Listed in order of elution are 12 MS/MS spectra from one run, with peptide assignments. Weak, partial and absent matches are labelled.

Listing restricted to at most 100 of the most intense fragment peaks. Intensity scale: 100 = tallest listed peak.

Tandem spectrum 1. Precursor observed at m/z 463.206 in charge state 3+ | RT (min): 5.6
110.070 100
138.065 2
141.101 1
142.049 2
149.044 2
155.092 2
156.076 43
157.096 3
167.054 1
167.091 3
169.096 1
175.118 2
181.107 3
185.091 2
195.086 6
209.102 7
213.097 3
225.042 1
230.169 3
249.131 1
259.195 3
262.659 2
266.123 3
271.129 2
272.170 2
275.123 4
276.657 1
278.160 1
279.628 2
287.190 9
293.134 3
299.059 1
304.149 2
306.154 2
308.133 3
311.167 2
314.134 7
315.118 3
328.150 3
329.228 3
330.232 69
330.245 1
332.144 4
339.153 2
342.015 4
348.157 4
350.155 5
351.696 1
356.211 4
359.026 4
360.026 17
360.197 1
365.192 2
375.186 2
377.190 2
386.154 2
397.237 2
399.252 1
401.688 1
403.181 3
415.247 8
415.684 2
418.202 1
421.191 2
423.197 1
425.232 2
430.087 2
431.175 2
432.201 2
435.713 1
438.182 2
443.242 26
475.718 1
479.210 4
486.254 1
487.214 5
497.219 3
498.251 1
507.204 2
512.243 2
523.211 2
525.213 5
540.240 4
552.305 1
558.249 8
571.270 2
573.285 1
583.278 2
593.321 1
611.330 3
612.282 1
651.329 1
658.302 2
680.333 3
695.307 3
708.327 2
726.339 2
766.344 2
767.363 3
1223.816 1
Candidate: [+229.1629]-GC[+47.9847]SPAHAHGHH (confidence 0.90)
Mods: a TMT 6/10/11-plex tag on the N-terminus and trioxidation on C2
Interpreted peaks:
110.070 imm(H)
138.065 y1-H2O+
141.101 int. PA-CO
156.076 y1+
157.096 int. SP-CO
167.091 int. HG-CO
169.096 int. PA
181.107 int. AH-CO
185.091 int. SP
195.086 int. HG
209.102 int. AH
230.169 intact tag
259.195 a1+
266.123 int. AHG
275.123 y2-H2O+
279.628 y5++
287.190 b1+
293.134 y2+
306.154 int. PAH
332.144 y3-H2O+
348.157 y6++
350.155 y3+
377.190 int. PAHA
403.181 int. HAHG
415.684 b6++
432.201 y8++
438.182 b2+
475.718 y9++
487.214 y4+
497.219 a3+
507.204 b3-H2O+
525.213 b3+
558.249 y5+
571.270 int. PAHAHG
695.307 y6+
766.344 y7+

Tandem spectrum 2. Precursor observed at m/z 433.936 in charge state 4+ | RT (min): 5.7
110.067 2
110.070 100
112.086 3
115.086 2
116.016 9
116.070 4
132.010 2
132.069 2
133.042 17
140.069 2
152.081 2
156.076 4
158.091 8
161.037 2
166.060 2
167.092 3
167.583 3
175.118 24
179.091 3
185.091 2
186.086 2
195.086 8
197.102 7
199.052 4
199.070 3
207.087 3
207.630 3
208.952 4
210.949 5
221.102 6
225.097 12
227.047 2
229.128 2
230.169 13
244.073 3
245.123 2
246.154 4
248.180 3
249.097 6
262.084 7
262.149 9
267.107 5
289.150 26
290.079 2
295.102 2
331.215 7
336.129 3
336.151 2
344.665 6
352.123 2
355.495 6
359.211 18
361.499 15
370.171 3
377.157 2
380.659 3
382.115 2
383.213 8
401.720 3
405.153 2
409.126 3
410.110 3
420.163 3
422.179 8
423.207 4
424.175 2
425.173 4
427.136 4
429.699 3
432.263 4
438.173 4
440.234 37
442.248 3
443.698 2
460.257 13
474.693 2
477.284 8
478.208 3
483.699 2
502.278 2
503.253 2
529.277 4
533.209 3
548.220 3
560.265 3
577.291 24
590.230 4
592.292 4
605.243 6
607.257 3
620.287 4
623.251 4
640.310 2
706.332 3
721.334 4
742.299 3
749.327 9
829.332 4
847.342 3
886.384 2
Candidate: [+229.1629]-ETC[+57.0215]EHSH[+15.9949]GQC[+57.0215]SR (confidence 0.70)
Interpreted peaks:
110.070 imm(H)
112.086 imm(R-NH3)
133.042 imm(C(cam))
158.091 y1-NH3+
175.118 y1+
186.086 int. GQ
197.102 int. HS-CO
207.087 int. HS-H2O
225.097 int. HS
230.169 intact tag
244.073 int. TC[+57.0215]-H2O
245.123 y2-NH3+
262.084 int. TC[+57.0215]
262.149 y2+
267.107 y4-NH3++
290.079 int. C[+57.0215]E
331.215 a1+
359.211 b1+
380.659 y6++
405.153 y3-NH3+
409.126 int. C[+57.0215]EH-H2O
422.179 y3+
424.175 y7++
427.136 int. C[+57.0215]EH
432.263 a2+
442.248 b2-H2O+
443.698 b5++
460.257 b2+
478.208 b6-H2O++
483.699 y8-H2O++
533.209 y4-NH3+
548.220 y9-H2O++
590.230 y5-NH3+
592.292 a3+
607.257 y5+
620.287 b3+
721.334 a4+
742.299 y6-H2O+
749.327 b4+
829.332 y7-H2O+
847.342 y7+
886.384 b5+

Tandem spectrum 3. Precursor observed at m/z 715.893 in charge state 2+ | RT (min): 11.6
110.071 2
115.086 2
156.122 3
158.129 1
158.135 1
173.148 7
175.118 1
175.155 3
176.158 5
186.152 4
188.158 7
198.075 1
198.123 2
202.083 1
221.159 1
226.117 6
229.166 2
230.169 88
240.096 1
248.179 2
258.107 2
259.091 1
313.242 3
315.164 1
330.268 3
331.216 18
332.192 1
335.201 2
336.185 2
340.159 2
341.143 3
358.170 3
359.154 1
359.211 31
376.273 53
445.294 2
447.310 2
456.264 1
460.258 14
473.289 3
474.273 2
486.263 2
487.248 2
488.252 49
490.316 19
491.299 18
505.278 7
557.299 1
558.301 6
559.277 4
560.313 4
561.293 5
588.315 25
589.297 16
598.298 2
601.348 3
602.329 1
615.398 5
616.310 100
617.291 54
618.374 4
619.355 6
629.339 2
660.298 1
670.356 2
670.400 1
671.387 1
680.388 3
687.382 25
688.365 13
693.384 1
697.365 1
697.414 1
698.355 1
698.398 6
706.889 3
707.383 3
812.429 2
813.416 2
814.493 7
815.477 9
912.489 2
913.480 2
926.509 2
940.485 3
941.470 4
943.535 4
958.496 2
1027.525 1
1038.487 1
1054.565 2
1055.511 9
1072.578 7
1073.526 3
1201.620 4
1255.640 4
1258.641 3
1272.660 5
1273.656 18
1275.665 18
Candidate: [+229.1629]-EEQVPQN[+0.9840]K[+229.1629] (confidence 0.85); alternatively [+229.1629]-EEQVPQ[+0.9840]NK[+229.1629] (confidence 0.15)
Mods: a TMT 6/10/11-plex tag on the N-terminus, deamidation on N7 and a TMT 6/10/11-plex tag on K8
Interpreted peaks for the leading candidate:
198.123 int. PQ-CO
226.117 int. PQ
230.169 intact tag
240.096 int. EQ-H2O
258.107 int. EQ
331.216 a1+
341.143 int. PQN[+0.9840]
359.211 b1+
376.273 y1+
460.258 a2+
473.289 y2-H2O+
474.273 y2-NH3+
488.252 b2+
491.299 y2+
588.315 a3+
598.298 b3-H2O+
601.348 y3-H2O+
602.329 y3-NH3+
616.310 b3+
619.355 y3+
697.365 b4-H2O+
698.355 b4-NH3+
698.398 y4-H2O+
706.889 p-H2O++
707.383 p-NH3++
812.429 b5+
815.477 y5+
912.489 a6+
926.509 y6-NH3+
940.485 b6+
943.535 y6+
1027.525 a7+
1038.487 b7-NH3+
1054.565 y7-H2O+
1055.511 b7+
1072.578 y7+

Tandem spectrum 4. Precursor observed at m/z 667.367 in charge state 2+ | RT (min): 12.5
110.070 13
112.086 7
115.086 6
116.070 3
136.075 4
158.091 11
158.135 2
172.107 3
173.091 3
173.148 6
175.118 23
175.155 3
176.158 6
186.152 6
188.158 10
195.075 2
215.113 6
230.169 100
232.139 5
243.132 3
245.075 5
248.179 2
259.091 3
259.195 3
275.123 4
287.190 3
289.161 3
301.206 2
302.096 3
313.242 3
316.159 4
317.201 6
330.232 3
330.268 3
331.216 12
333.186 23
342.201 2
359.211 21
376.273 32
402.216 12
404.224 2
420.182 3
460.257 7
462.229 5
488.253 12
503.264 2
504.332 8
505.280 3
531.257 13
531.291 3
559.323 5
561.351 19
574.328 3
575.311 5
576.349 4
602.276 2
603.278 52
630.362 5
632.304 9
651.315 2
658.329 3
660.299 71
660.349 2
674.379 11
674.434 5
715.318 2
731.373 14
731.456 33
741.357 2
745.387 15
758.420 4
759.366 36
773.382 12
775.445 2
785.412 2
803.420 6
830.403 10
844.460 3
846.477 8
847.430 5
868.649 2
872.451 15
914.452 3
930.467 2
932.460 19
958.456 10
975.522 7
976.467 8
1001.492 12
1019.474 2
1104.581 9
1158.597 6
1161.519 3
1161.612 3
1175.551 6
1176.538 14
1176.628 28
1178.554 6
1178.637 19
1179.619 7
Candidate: [+229.1629]-EEDGLGQK[+229.1629] (confidence 0.99)
Mods: a TMT 6/10/11-plex tag on the N-terminus and a TMT 6/10/11-plex tag on K8
Interpreted peaks:
230.169 intact tag
302.096 int. EDG
331.216 a1+
359.211 b1+
376.273 y1+
460.257 a2+
488.253 b2+
504.332 y2+
561.351 y3+
603.278 b3+
632.304 a4+
660.299 b4+
674.434 y4+
731.456 y5+
745.387 a5+
773.382 b5+
830.403 b6+
846.477 y6+
930.467 a7+
958.456 b7+
975.522 y7+

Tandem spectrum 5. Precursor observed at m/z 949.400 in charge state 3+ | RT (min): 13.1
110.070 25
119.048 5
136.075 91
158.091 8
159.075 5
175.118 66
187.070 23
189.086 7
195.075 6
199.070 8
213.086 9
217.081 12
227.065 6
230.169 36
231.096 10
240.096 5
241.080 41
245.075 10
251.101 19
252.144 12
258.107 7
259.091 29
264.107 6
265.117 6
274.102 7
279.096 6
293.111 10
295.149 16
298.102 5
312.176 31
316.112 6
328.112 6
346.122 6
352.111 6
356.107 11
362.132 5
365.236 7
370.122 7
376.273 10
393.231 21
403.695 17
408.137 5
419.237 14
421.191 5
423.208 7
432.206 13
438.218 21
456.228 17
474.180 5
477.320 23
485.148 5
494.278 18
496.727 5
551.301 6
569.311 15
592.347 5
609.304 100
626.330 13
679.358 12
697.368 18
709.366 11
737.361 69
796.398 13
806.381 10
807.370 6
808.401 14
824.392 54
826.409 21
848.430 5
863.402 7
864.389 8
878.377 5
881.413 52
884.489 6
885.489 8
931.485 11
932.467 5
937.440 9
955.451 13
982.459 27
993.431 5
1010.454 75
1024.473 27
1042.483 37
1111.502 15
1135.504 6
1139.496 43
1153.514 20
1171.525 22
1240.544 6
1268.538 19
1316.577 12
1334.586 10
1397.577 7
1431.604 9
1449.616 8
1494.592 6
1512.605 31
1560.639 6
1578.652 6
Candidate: not identified

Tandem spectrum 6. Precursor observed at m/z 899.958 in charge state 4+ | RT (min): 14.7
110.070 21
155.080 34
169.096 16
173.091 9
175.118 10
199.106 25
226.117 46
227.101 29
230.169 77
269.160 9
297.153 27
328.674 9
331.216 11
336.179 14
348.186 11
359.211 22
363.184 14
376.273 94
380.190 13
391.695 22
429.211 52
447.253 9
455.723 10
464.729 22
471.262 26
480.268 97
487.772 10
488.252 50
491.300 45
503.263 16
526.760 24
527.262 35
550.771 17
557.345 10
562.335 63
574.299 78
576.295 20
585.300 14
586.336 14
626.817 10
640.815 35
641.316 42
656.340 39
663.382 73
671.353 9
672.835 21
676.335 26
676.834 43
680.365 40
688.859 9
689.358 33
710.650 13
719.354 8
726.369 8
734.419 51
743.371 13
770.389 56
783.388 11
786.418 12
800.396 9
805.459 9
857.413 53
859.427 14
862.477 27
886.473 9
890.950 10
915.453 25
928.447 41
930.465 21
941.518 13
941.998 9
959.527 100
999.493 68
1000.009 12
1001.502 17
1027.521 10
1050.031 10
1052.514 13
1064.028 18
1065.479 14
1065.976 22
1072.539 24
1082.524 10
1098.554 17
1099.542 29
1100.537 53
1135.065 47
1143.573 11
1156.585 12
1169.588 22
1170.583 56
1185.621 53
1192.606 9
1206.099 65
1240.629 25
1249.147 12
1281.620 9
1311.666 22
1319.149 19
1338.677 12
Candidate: [+229.1629]-EEPASGGAATPAAADK[+229.1629]DEAAAAPEPGAATADK[+229.1629] isolated at M+1 (confidence 0.99)
Mods: a TMT 6/10/11-plex tag on the N-terminus, a TMT 6/10/11-plex tag on K16 and a TMT 6/10/11-plex tag on K32
Interpreted peaks:
155.080 int. PG
169.096 int. PA
173.091 int. AT
199.106 int. TP
226.117 int. PGA
227.101 int. EP
230.169 intact tag
297.153 int. PGAA
331.216 a1+
359.211 b1+
376.273 y1+
471.262 y8-H2O++
480.268 y8++
488.252 b2+
491.300 y2+
562.335 y3+
585.300 b3+
656.340 b4+
663.382 y4+
734.419 y5+
743.371 b5+
800.396 b6+
805.459 y6+
857.413 b7+
862.477 y7+
928.447 b8+
941.518 y8-H2O+
941.998 b16++
959.527 y8+
999.493 b9+
1064.028 b18++
1072.539 a10+
1082.524 b10-H2O+
1099.542 b19++
1100.537 b10+
1135.065 b20++
1170.583 b21++
1185.621 y10+
1206.099 b22++
1319.149 b24++

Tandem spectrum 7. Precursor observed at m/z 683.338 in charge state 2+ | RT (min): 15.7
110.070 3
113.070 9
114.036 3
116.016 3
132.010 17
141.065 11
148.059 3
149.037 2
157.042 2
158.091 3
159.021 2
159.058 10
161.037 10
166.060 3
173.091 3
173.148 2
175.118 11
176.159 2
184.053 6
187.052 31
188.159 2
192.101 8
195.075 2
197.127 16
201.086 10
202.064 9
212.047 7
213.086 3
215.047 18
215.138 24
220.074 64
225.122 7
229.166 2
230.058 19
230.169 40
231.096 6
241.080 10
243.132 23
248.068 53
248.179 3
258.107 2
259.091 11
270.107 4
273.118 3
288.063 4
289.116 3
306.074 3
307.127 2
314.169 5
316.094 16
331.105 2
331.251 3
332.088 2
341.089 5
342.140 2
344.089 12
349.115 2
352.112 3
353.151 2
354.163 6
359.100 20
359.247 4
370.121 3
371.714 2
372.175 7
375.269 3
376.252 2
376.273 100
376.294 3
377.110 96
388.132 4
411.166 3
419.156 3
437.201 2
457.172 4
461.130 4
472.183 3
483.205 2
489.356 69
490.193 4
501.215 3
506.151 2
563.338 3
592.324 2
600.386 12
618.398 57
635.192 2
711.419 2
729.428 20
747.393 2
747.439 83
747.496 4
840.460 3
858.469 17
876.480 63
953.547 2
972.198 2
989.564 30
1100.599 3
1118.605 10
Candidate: C[+57.0215]SELEEELK[+229.1629] (confidence 0.99)
Mods: carbamidomethylation on C1 and a TMT 6/10/11-plex tag on K9
Interpreted peaks:
215.138 int. EL-CO
220.074 a2+
225.122 int. EL-H2O
230.058 b2-H2O+
230.169 intact tag
231.096 int. EE-CO
241.080 int. EE-H2O
243.132 int. EL
248.068 b2+
259.091 int. EE
349.115 a3+
354.163 int. ELE-H2O
359.100 b3-H2O+
359.247 y1-NH3+
370.121 int. EEE-H2O
372.175 int. ELE
376.273 y1+
377.110 b3+
388.132 int. EEE
472.183 b4-H2O+
489.356 y2+
490.193 b4+
501.215 int. ELEE
600.386 y3-H2O+
618.398 y3+
729.428 y4-H2O+
747.439 y4+
858.469 y5-H2O+
876.480 y5+
989.564 y6+
1100.599 y7-H2O+
1118.605 y7+

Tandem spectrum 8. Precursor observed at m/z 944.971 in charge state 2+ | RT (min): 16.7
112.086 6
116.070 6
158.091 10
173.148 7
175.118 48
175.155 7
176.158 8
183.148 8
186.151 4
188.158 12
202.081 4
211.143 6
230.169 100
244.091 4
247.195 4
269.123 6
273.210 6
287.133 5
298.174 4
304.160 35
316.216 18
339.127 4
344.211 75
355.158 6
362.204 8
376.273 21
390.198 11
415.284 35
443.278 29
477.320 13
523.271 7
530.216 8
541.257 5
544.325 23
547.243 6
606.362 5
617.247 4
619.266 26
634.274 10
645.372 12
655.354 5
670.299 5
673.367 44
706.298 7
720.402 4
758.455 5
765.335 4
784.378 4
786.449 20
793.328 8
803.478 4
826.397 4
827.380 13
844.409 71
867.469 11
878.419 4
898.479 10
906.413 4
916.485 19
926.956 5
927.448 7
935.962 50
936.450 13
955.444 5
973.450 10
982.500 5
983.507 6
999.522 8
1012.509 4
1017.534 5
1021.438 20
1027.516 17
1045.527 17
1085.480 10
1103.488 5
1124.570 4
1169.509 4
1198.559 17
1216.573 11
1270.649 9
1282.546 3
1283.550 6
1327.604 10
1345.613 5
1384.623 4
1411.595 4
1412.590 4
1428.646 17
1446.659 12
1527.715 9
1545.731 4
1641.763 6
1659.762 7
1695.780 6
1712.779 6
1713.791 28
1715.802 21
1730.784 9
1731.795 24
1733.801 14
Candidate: unidentified

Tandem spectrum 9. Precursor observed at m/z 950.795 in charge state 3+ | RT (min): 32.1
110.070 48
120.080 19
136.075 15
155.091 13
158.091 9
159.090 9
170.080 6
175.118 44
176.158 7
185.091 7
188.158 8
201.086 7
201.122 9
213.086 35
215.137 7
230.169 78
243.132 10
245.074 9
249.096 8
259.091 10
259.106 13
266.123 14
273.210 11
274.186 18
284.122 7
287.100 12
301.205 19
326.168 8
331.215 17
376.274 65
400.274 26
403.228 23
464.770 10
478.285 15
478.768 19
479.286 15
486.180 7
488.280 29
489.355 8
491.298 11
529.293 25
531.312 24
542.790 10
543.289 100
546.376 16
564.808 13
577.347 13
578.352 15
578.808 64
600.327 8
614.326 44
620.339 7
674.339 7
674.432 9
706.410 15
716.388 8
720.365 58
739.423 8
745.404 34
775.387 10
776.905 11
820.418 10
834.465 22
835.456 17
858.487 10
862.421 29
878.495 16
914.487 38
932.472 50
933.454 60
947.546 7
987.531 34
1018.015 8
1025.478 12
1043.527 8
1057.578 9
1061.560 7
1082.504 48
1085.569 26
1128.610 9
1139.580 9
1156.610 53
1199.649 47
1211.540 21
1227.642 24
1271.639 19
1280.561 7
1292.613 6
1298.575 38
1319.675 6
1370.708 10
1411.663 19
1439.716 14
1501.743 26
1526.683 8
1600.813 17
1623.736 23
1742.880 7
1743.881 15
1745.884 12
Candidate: [+229.1629]-LRQEAEEAAPDLSEGYSTADELAR (confidence 0.99)
Mods: a TMT 6/10/11-plex tag on the N-terminus
Interpreted peaks:
136.075 imm(Y)
158.091 y1-NH3+
175.118 y1+
230.169 intact tag
284.122 int. APD
326.168 int. PDL
478.768 b6++
488.280 y4+
543.289 b7++
578.808 b8++
614.326 b9++
674.339 y6+
720.365 b11++
739.423 b4-NH3+
775.387 y7+
776.905 b12++
820.418 b13++
862.421 y8+
1025.478 y9+
1057.578 a7+
1082.504 y10+
1085.569 b7+
1128.610 a8+
1139.580 b8-NH3+
1156.610 b8+
1199.649 a9+
1211.540 y11+
1227.642 b9+
1280.561 y12-H2O+
1298.575 y12+
1411.663 y13+
1439.716 b11+
1526.683 y14+
1623.736 y15+

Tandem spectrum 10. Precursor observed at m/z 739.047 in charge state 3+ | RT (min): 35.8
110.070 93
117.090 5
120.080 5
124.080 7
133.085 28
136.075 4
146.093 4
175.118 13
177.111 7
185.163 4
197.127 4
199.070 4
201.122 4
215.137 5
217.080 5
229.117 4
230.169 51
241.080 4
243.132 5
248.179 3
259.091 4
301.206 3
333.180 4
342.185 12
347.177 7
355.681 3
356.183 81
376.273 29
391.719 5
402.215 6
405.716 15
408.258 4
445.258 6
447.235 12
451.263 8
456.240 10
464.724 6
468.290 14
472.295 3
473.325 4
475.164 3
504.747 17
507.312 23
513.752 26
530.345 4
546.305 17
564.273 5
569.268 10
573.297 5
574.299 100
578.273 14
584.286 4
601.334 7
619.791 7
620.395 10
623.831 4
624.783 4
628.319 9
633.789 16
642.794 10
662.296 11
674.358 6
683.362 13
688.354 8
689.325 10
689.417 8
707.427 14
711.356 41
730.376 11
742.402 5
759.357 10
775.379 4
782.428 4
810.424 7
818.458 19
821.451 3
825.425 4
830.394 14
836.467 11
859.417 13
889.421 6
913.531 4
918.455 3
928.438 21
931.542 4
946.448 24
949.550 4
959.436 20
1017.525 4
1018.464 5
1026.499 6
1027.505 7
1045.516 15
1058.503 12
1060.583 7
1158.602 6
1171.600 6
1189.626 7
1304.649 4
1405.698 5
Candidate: [+229.1629]-ASGEHVTDEE[-18.0106]IESLMK[+229.1629] (confidence 0.65); alternatively [+229.1629]-ASGEHVTDE[-18.0106]EIESLMK[+229.1629] (confidence 0.15); alternatively [+229.1629]-ASGEHVTDEEIE[-18.0106]SLMK[+229.1629] (confidence 0.05)
Interpreted peaks for the leading candidate:
110.070 imm(H)
199.070 int. TD-H2O
201.122 int. VT
215.137 int. IE-CO
217.080 int. TD
230.169 intact tag
241.080 int. EE[-18.0106]
243.132 int. IE
301.206 b1+
347.177 b5-H2O++
356.183 b5++
376.273 y1+
405.716 b6++
445.258 b3+
447.235 b7-H2O++
456.240 b7++
504.747 b8-H2O++
507.312 y2+
513.752 b8++
546.305 a4+
569.268 b9-H2O++
574.299 b4+
578.273 b9++
620.395 y3+
624.783 b10-H2O++
633.789 b10++
683.362 a5+
689.417 y4-H2O+
707.427 y4+
711.356 b5+
782.428 a6+
810.424 b6+
818.458 y5-H2O+
836.467 y5+
931.542 y6-H2O+
949.550 y6+
1026.499 b8+
1060.583 y7+
1189.626 y8+
1304.649 y9+
1405.698 y10+

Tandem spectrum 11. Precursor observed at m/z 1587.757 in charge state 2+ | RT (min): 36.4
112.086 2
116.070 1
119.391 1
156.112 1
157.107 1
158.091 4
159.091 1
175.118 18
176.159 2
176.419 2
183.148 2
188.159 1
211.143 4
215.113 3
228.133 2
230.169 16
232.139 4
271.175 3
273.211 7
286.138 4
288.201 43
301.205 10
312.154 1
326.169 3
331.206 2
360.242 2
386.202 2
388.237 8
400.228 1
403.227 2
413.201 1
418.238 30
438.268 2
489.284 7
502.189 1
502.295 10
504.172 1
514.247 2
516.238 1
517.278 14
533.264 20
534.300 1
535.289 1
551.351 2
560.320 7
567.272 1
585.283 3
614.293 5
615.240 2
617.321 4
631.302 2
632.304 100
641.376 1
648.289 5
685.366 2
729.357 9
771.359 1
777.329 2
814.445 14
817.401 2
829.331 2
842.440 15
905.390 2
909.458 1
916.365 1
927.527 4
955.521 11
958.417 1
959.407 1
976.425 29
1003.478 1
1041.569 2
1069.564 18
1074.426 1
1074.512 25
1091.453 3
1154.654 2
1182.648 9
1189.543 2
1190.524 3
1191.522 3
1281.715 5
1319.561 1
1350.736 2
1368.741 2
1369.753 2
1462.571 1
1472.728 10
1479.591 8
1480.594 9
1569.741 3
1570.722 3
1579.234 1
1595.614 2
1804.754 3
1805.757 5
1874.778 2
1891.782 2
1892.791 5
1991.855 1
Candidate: [+229.1629]-ASEDPLLNLVSPLDC[+57.0215]EVDAQEDDSVGR isolated at M+2 (confidence 0.99)
Mods: a TMT 6/10/11-plex tag on the N-terminus and carbamidomethylation on C15
Interpreted peaks:
112.086 imm(R-NH3)
157.107 y1-H2O+
158.091 y1-NH3+
175.118 y1+
183.148 int. PL-CO
211.143 int. PL
215.113 y2-NH3+
228.133 int. LN
230.169 intact tag
232.139 y2+
273.211 a1+
286.138 int. VDA
301.205 b1+
326.169 int. DPL
331.206 y3+
360.242 a2+
388.237 b2+
400.228 y4-H2O+
413.201 int. SPLD
418.238 y4+
438.268 int. PLLN
489.284 a3+
504.172 int. DC[+57.0215]EV
516.238 y5-NH3+
517.278 b3+
533.264 y5+
551.351 int. PLLNL
614.293 b4-H2O+
615.240 int. PLDC[+57.0215]E
632.304 b4+
648.289 y6+
729.357 b5+
777.329 y7+
814.445 a6+
842.440 b6+
905.390 y8+
927.527 a7+
955.521 b7+
958.417 y9-H2O+
959.407 y9-NH3+
976.425 y9+
1041.569 a8+
1069.564 b8+
1074.426 y10-NH3+
1091.453 y10+
1154.654 a9+
1182.648 b9+
1190.524 y11+
1191.522 y11+ isotope
1281.715 b10+
1319.561 y12+
1350.736 b11-H2O+
1368.741 b11+
1369.753 b11+ isotope
1462.571 y13-NH3+
1479.591 y13+
1480.594 y13+ isotope
1804.754 y16+
1805.757 y16+ isotope
1891.782 y17+
1892.791 y17+ isotope

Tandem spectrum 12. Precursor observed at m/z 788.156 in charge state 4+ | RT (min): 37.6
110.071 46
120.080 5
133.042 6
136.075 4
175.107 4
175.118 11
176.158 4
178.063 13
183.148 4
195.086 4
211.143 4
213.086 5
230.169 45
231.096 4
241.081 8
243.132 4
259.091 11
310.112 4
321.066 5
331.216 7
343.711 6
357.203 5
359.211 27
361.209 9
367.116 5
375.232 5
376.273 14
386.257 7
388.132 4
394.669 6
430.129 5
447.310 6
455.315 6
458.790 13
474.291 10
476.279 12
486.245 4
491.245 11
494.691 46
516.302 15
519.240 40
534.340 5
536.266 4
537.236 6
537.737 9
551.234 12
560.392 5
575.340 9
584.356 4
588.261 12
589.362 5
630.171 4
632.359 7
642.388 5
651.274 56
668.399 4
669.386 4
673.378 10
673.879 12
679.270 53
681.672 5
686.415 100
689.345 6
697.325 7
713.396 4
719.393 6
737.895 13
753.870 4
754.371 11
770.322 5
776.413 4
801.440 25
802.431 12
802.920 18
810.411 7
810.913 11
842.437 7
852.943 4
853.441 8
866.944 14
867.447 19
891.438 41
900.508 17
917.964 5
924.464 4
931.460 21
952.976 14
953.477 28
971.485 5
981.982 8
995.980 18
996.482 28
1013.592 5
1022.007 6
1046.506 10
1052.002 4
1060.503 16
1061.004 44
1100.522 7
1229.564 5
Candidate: [+229.1629]-MLTGSGDP[+15.9949]K[+229.1629]EEEEEELVDPLTTVR isolated at M+1 (confidence 0.90)
Mods: a TMT 6/10/11-plex tag on the N-terminus, oxidation on P8 and a TMT 6/10/11-plex tag on K9
Interpreted peaks:
175.118 y1+
230.169 intact tag
343.711 y6++
361.209 b1+
375.232 y3+
388.132 int. EEE
474.291 b2+
476.279 y4+
575.340 b3+
589.362 y5+
632.359 b4+
668.399 y6-H2O+
669.386 y6-NH3+
686.415 y6+
719.393 b5+
776.413 b6+
801.440 y7+
810.411 b11++
810.913 b11++ isotope
891.438 b7+
900.508 y8+
1013.592 y9+

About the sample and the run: They suggest casein labelled with tandem mass tags (TMT) and measured in four runs, possibly as a method or standard test. Proteolysis: trypsin. Acquired with HCD fragmentation.